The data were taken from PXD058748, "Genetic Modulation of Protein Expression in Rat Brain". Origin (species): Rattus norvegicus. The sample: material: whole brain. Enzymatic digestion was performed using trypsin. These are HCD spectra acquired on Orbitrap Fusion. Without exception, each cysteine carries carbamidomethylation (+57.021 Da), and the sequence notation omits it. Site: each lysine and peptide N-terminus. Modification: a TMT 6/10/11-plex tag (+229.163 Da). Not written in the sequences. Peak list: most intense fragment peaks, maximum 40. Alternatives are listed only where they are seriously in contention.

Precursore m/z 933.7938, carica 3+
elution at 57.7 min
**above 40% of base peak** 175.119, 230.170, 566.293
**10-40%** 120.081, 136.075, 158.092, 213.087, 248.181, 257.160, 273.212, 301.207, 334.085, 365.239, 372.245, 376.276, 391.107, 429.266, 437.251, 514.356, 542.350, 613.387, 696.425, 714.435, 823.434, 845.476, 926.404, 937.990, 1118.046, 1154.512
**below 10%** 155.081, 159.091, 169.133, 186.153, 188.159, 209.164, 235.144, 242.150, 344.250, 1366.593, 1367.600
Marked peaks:
immonium Y	136.075
y1-NH3	158.092
y1	175.119
int(PD)	213.087
whole tag	230.170
int(AGL)	242.150
y2-NH3	257.160
a1	273.212
b1	301.207
a2	344.250
b2	372.245
b3	429.266
y3	437.251
a4	514.356
b4	542.350
y4	566.293
b5	613.387
b6-H2O	696.425
b6	714.435
b14 2+	823.434
b7	845.476
y7	926.404
y9	1154.512
y11	1366.593
y11 isotope	1367.600
Top candidate: AAGLATMISTMRPDIDNMDEYVR
Certainty: firm, 99%
Molecular formula: C115[13C]4H196N31[15N]O39S3 | Monoisotopic mass: 2798.3604 Da | Bonds covered: 13 of 22 | Protein match: Splicing factor 3B subunit 1 (Sf3b1, G3V7T6) | Location: 603-625 | Species: Rattus norvegicus | Observed mass: 2798.360 Da | Order not shown by the fragments: I8-R12, P13-D14, I15-D16, N17-D19, Y21-V22